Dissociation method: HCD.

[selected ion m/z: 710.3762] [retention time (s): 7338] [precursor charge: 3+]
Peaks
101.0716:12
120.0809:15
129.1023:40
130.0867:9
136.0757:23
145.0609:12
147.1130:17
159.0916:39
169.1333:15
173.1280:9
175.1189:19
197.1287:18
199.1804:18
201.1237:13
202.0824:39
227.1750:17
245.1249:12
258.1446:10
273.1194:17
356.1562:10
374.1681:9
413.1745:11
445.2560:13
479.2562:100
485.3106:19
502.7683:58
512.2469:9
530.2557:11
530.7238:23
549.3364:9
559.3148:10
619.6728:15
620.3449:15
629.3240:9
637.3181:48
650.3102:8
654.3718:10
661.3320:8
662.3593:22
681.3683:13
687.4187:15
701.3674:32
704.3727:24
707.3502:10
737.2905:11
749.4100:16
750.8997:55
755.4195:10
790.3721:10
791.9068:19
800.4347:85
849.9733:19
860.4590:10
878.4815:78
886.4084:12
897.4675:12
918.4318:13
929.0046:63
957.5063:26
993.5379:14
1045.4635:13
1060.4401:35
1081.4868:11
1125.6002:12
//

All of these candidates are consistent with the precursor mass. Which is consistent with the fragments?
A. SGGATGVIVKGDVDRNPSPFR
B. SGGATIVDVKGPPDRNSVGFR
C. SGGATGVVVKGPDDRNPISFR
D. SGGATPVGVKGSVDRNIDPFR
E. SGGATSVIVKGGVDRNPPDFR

Candidate C: SGGATGVVVKGPDDRNPISFR.

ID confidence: 0.99
Annotated peaks:
ion	m/z
y1+	175.1189
y7++	445.2560
y8++	502.7683
y11++	637.3181
y12++	701.3674
y13++	750.8997
y14++	800.4347
y15++	849.9733
y16++	878.4815
y17++	929.0046
y19+++	662.3593
y20+++	681.3683
b2+	145.0609
b3+	202.0824
b4+	273.1194
b5+	374.1681
b7+	530.2557
b8+	629.3240
b13+	1125.6002
b5-H2O+	356.1562
b6-H2O+	413.1745
b7-H2O+	512.2469
b12-NH3+	993.5379
a4+	245.1249
p-H2O+++	704.3727
internal IS-CO	173.1280
internal IS	201.1237
internal TGV	258.1446
Imm-F	120.0809